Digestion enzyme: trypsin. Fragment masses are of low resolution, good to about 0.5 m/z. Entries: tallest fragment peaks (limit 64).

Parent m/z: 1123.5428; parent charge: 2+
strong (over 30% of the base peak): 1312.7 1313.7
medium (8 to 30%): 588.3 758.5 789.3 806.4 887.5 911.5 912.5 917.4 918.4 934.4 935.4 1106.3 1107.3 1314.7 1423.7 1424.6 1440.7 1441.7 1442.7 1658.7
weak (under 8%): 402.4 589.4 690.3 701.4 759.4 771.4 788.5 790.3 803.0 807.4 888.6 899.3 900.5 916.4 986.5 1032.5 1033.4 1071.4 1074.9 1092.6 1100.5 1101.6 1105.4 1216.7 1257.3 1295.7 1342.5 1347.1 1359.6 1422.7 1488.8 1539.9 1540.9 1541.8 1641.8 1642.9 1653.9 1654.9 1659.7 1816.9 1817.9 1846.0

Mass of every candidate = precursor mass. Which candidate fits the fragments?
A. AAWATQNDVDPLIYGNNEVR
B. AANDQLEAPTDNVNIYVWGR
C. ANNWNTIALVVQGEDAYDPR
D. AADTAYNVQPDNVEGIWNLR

AADTAYNVQPDNVEGIWNLR, labeled D.

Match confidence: 0.99
Identified fragments: y3 402.4; y4 588.3; y5 701.4; y6 758.5; y7 887.5; y8 986.5; y9 1100.5; y11 1312.7; y12 1440.7; y13 1539.9; y14 1653.9; y15 1816.9; b8 806.4; b9 934.4; b13 1359.6; b14 1488.8; b16 1658.7; y11-NH3 1295.7; y12-H2O 1422.7; y12-NH3 1423.7; b7-NH3 690.3; b8-H2O 788.5; b8-NH3 789.3; b9-H2O 916.4; b9-NH3 917.4; b16-NH3 1641.8; y4 iso1 589.4; y6 iso1 759.4; b8-NH3 iso1 790.3; b8 iso1 807.4; y7 iso1 888.6; b9-NH3 iso1 918.4; b9 iso1 935.4; y9 iso1 1101.6; y11 iso1 1313.7; y12-NH3 iso1 1424.6; y12 iso1 1441.7; b16-NH3 iso1 1642.9; y14 iso1 1654.9; b16 iso1 1659.7; y15 iso1 1817.9